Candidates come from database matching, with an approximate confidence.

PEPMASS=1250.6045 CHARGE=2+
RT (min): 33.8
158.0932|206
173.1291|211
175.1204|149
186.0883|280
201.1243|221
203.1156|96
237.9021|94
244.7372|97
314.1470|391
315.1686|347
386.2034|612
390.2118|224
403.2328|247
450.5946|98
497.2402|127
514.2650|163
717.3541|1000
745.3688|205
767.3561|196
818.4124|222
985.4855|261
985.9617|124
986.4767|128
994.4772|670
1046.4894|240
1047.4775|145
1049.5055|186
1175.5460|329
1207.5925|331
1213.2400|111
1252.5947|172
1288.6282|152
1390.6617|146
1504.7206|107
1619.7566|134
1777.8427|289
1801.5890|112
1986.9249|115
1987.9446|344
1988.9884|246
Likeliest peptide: SLNAQPLGTDNTIENNTPTETNR (prob. 0.99)
Molecular formula: C101H166N32O42 | Error: +4.3 ppm | Bonds covered: 11 of 22 | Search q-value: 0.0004 | Residues the ladder does not order: S1-L2, P6-T12, P18-E20, T21-N22
Assigned peaks:
158.0932	y1-NH3
173.1291	a2
175.1204	y1
186.0883	int(NA)
201.1243	b2
314.1470	int(NAQ)
315.1686	b3
386.2034	b4
390.2118	y3
497.2402	b5-NH3
514.2650	b5
717.3541	y6
818.4124	y7
1046.4894	y9
1049.5055	y19-NH3^2
1175.5460	y10
1288.6282	y11
1986.9249	y18

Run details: The sample is from Saccharomyces cerevisiae. The sample: material: mitochondria; genotype: wild type; method: Orbitrap Exploris 480, DDA positive mode. Digestion protease: trypsin. Fragment ions were generated by HCD.